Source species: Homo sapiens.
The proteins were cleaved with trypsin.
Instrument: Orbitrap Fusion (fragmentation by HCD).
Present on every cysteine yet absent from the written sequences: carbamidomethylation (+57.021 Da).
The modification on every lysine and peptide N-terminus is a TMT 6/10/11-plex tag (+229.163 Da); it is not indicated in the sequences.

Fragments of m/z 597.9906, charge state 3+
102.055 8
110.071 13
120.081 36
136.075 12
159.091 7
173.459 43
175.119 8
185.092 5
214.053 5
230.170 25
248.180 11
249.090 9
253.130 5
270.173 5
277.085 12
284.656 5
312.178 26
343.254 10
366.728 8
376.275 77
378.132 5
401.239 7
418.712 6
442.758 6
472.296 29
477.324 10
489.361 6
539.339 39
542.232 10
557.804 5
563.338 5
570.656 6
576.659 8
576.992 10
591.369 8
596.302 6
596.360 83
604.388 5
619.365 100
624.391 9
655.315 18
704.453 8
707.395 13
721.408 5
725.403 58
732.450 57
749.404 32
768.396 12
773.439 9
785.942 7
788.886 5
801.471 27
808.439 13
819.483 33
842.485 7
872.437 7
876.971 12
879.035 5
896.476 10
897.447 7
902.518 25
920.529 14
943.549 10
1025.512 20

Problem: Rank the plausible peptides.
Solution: IEFISTM[Oxidation]EGYK, probability 0.99

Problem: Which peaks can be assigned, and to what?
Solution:
y1+	376.275
y2+	539.339
y2++	270.173
y3+	596.360
y4+	725.403
y5+	872.437
b1+	343.254
b2+	472.296
b3+	619.365
b4+	732.450
b5+	819.483
b6+	920.529
y4-H2O+	707.395
y5-CH4SO+	808.439
b5-H2O+	801.471
b6-H2O+	902.518
a3+	591.369
a4+	704.453
precursor-CH4SO+++	576.659
internal TM[Oxidation]	249.090
internal M[Oxidation]E	277.085
internal TM[Oxidation]E	378.132
Imm-E	102.055
Imm-F	120.081
Imm-Y	136.075
intact tag	230.170
precursor-CH4SO+++ iso1	576.992

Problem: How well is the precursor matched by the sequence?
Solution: That is an error of -1.7 ppm, since the calculated m/z is 597.9916.

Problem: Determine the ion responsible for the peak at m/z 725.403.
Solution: The peak at m/z 725.403 is the ion y4+, which here means the last 4 residues (EGYK), charge 1+.

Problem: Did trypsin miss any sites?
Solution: Missed sites: 0.